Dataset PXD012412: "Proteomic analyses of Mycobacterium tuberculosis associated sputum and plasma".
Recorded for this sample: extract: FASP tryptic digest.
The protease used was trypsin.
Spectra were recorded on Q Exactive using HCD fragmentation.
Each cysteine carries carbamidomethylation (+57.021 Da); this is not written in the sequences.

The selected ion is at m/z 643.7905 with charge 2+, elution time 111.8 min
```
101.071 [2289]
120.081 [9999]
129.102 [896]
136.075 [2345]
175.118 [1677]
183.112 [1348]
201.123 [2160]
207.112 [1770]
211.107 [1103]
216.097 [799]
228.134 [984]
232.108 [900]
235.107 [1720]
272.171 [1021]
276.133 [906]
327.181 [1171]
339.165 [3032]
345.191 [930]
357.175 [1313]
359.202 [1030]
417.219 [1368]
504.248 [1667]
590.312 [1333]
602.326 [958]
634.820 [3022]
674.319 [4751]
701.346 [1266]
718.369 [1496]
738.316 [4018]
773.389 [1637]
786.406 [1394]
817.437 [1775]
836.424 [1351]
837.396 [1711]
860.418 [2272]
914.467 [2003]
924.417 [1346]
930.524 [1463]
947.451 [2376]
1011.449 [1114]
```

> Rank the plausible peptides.
* GAFSSVSM[Oxidation]SGGAGR (prob. 99%)

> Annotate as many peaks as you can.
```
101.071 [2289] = a(2)
120.081 [9999] = imm(F)
129.102 [896] = none
136.075 [2345] = none
175.118 [1677] = y(1)
183.112 [1348] = none
201.123 [2160] = none
207.112 [1770] = none
211.107 [1103] = none
216.097 [799] = none
228.134 [984] = none
232.108 [900] = none
235.107 [1720] = none
272.171 [1021] = none
276.133 [906] = b(3)
327.181 [1171] = none
339.165 [3032] = none
345.191 [930] = none
357.175 [1313] = none
359.202 [1030] = none
417.219 [1368] = y(5)
504.248 [1667] = y(6)
590.312 [1333] = none
602.326 [958] = none
634.820 [3022] = none
674.319 [4751] = y(8)-CH4SO
701.346 [1266] = none
718.369 [1496] = none
738.316 [4018] = y(8)
773.389 [1637] = y(9)-CH4SO
786.406 [1394] = none
817.437 [1775] = none
836.424 [1351] = none
837.396 [1711] = none
860.418 [2272] = y(10)-CH4SO
914.467 [2003] = none
924.417 [1346] = y(10)
930.524 [1463] = none
947.451 [2376] = y(11)-CH4SO
1011.449 [1114] = y(11)
```

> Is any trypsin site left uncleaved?
No missed cleavages.

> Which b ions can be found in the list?
b3.

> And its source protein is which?
Keratin, type II cytoskeletal 4 (KRT4, P19013, Homo sapiens), residues 28 to 41.